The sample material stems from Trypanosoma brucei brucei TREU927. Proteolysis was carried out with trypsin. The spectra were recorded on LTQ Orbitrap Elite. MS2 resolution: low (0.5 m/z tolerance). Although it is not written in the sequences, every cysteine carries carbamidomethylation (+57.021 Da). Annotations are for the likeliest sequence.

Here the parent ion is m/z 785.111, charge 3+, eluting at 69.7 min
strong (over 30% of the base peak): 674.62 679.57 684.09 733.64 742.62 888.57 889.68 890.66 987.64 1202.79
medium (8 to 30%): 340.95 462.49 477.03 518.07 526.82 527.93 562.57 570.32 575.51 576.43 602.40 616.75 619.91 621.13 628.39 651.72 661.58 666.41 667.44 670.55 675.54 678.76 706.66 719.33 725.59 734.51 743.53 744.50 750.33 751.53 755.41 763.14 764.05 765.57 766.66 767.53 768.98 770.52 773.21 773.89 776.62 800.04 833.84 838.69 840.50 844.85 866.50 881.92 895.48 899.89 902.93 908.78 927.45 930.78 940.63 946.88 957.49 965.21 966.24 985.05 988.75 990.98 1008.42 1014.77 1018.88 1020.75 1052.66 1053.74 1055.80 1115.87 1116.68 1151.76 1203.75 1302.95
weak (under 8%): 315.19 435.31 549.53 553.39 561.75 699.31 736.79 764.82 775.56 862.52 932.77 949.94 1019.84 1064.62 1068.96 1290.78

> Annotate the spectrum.
888.57: y8; 733.64: b14(2+); 674.62: y6; 987.64: y9; 889.68: y8 M+1; 684.09: b13(2+); 1202.79: y11; 576.43: b11(2+); 1052.66: b10; 988.75: y9 M+1; 462.49: b9(2+) or y4; 1115.87: y10; 575.51: y5; 666.41: b6; 651.72: y12(2+); 1203.75: y11 M+1; 1151.76: b11; 619.91: b12(2+); 675.54: y6 M+1; 946.88: b18(2+); 840.50: b16(2+); 1053.74: b10 M+1; 844.85: y16(2+); 1116.68: y10 M+1; 667.44: b6 M+1; 553.39: b5; 949.94: y18(2+); 1068.96: b20(2+)

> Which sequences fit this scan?
IGREPLLSGEVSQVDVVLMLAK
Est. probability: 99%

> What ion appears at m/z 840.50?
The ion b16(2+) accounts for m/z 840.50: the first 16 residues (IGREPLLSGEVSQVDV), charge 2+.